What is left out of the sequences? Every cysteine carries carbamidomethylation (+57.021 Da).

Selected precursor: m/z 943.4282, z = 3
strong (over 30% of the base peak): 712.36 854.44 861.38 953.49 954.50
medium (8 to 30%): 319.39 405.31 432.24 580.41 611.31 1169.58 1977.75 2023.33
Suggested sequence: RSDSDAAASSSNYNSFSQVAATTTAYR [weak, 60%] / something unlisted [weak, 40%]
Assignments: 854.44 is y8; 712.36 is y6; 954.50 is y9 13C; 861.38 is b9; 953.49 is y9; 611.31 is y5

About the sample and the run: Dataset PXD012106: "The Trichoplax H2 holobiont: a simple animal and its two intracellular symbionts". This sample is of Trichoplax sp. H2 origin. Experimental condition: material: whole animals. The digestion used trypsin. Instrument: Q Exactive; fragmentation: HCD.